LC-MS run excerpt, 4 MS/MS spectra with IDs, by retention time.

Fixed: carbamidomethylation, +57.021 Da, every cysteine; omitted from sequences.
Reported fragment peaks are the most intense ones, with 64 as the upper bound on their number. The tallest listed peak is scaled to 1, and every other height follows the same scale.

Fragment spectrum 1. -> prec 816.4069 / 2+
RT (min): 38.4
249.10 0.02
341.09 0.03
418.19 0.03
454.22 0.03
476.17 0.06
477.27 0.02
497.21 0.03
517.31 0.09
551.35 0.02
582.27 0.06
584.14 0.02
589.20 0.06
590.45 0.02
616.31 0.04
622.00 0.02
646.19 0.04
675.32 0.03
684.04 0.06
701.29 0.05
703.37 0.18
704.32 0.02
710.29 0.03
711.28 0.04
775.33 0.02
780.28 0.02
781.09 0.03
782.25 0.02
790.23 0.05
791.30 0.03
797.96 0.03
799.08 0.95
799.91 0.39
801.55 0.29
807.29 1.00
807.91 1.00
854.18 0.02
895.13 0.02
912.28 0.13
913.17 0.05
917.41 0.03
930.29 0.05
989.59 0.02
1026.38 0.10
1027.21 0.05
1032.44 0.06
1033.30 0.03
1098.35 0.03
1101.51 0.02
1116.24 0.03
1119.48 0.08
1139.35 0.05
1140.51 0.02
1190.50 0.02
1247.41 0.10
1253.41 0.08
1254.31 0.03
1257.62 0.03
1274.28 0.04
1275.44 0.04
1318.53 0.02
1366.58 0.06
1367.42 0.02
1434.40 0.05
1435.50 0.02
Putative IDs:
* QHLNLNNSEQLCR(+6.02) (very high, 99%)
Explained peaks: 341.09 y2 | 454.22 y3 | 582.27 y4 | 711.28 y5 | 912.28 y7 | 1026.38 y8 | 1139.35 y9 | 1253.41 y10 | 1366.58 y11 | 780.28 y6-H2O | 249.10 b2-NH3 | 476.17 b4-NH3 | 589.20 b5-NH3 | 703.37 b6-NH3 | 1032.44 b9-H2O | 1434.40 b12-NH3 | 807.29 prec-H2O²⁺ | 477.27 b4-NH3 iso1 | 704.32 b6-NH3 iso1 | 913.17 y7 iso1 | 1027.21 y8 iso1 | 1140.51 y9 iso1 | 1254.31 y10 iso1 | 1367.42 y11 iso1 | 1435.50 b12-NH3 iso1

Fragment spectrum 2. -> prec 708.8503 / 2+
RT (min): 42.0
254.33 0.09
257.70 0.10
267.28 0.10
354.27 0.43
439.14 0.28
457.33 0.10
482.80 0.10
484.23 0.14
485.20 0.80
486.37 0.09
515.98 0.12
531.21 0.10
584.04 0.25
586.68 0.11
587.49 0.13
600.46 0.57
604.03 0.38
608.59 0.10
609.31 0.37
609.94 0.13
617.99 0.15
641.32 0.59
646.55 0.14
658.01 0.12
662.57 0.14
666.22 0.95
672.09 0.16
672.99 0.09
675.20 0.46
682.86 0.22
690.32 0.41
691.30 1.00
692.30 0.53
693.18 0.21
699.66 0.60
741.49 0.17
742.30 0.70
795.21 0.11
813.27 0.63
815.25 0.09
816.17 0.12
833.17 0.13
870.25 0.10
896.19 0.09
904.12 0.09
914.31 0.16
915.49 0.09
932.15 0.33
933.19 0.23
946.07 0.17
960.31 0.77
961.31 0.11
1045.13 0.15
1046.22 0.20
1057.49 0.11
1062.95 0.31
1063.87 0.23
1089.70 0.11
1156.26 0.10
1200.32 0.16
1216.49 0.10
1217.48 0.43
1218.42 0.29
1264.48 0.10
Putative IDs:
* AQQEFATGVMSNK(+6.02) (very high, 99%)
Explained peaks: 267.28 y2 | 354.27 y3 | 485.20 y4 | 584.04 y5 | 641.32 y6 | 742.30 y7 | 813.27 y8 | 960.31 y9 | 1217.48 y11 | 609.31 y11²⁺ | 457.33 b4 | 604.03 b5 | 675.20 b6 | 833.17 b8 | 932.15 b9 | 1264.48 b12 | 439.14 b4-H2O | 815.25 b8-H2O | 816.17 b8-NH3 | 914.31 b9-H2O | 699.66 prec-H2O²⁺ | 486.37 y4 iso1 | 915.49 b9-H2O iso1 | 933.19 b9 iso1 | 961.31 y9 iso1 | 1218.42 y11 iso1

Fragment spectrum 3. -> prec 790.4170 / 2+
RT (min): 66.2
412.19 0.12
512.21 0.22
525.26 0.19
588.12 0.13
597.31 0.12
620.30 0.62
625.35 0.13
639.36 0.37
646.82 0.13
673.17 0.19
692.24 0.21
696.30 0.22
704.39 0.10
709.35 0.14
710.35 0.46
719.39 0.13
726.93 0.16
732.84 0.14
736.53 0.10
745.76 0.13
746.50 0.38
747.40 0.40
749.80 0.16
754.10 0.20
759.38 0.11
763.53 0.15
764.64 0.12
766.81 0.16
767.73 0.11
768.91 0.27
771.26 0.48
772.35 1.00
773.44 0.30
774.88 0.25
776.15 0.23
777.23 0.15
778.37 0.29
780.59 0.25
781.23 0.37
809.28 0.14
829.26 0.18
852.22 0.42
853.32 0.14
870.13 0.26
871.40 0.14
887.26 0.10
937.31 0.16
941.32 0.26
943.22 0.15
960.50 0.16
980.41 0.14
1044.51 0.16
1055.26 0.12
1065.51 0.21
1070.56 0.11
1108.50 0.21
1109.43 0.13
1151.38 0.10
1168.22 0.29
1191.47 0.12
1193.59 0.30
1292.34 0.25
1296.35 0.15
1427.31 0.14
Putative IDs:
* DSAIQQQVANLQMK(+6.02) (very high, 99%)
Explained peaks: 412.19 y3 | 525.26 y4 | 639.36 y5 | 710.35 y6 | 809.28 y7 | 937.31 y8 | 1065.51 y9 | 1193.59 y10 | 597.31 y10²⁺ | 732.84 y13²⁺ | 771.26 b7 | 941.32 b9 | 1055.26 b10 | 692.24 y6-H2O | 625.35 b6-H2O | 852.22 b8-H2O | 781.23 prec-H2O²⁺

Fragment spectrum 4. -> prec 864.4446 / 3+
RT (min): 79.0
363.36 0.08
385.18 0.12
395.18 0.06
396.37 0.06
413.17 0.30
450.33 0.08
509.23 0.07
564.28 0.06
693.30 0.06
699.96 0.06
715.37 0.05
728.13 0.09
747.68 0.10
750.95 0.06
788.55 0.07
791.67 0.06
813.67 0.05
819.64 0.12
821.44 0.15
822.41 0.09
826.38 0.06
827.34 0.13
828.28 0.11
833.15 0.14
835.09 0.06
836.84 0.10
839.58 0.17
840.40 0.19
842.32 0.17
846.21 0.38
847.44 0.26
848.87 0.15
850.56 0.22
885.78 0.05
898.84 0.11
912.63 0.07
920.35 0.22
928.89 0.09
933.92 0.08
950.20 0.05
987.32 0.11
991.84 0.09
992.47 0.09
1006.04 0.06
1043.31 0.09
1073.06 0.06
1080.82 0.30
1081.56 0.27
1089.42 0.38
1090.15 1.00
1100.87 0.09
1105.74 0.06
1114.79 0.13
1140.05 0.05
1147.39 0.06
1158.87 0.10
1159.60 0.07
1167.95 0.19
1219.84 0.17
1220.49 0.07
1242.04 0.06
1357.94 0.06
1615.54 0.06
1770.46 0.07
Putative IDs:
* AGGAGVPAFYTSTGYGTLVQEGGSPIK(+6.02) (very high, 99%)
Explained peaks: 363.36 y3 | 450.33 y4 | 564.28 y6 | 693.30 y7 | 821.44 y8 | 920.35 y9 | 1090.15 y21²⁺ | 1140.05 y22²⁺ | 1167.95 y23²⁺ | 413.17 b6 | 728.13 b9 | 992.47 b11 | 836.84 b18²⁺ | 885.78 b19²⁺ | 950.20 b20²⁺ | 1043.31 b22²⁺ | 1114.79 b24²⁺ | 395.18 b6-H2O | 827.34 b18-H2O²⁺ | 385.18 a6 | 822.41 y8 iso1

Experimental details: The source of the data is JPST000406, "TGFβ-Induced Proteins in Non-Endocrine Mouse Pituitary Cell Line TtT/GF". The analysed material came from Mus musculus. Experimental condition: strain: TtT/GF; material: cultured cells; silac mix: vehicle (light) and SB431542 TGFβ receptor I inhibitor (heavy); fraction: fraction 13. Digest: trypsin. The instrument was LTQ Orbitrap. The fragment scans are low resolution (about ±0.5 m/z).